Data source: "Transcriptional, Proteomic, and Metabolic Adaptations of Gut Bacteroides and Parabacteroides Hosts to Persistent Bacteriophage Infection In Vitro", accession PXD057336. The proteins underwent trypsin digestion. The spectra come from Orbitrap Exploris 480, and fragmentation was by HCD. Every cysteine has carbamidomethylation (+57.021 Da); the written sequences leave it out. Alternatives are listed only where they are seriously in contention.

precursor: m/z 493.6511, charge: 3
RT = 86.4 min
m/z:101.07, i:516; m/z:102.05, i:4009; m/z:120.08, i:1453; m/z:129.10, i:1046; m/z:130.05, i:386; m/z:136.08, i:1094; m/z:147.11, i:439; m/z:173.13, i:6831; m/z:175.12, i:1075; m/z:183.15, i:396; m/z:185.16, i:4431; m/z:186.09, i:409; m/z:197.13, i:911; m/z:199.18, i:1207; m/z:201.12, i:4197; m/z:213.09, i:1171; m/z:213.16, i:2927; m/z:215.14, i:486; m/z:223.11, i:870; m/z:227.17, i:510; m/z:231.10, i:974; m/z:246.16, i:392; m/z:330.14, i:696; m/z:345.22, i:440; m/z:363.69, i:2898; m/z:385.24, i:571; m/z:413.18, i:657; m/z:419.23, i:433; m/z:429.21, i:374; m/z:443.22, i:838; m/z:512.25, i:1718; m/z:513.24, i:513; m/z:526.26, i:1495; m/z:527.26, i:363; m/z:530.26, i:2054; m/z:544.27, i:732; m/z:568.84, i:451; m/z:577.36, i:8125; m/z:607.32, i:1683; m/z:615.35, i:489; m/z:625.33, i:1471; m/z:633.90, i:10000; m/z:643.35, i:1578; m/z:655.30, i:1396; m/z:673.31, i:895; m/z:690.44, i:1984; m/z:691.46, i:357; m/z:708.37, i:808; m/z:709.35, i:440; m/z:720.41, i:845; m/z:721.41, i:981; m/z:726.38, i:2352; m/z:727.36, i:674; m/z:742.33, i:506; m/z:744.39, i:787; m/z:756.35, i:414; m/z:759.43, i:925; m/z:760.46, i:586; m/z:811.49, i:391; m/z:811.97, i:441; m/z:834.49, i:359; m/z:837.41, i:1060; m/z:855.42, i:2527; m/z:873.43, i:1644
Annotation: 175.12 -> y1 +R; 577.36 -> y10^2+; 385.24 -> y10^3+; 633.90 -> y11^2+ +L; 690.44 -> y12^2+ +I; 213.16 -> b2 +VI; 568.84 -> y10-NH3^2+; 185.16 -> a2
Possible sequences:
#1 VILPLRDGLTIIR (confidence 0.90)
Modified residues: none
Formula: C68H123N19O17
Theoretical neutral mass: 1477.9344 Da
Matched intensity: 32%
Another precursor seems to contribute: EAANQELLDFVAR [z=3] - 246.16 -> y2; 345.22 -> y3; 607.32 -> y5; 720.41 -> y6; 756.35 -> b7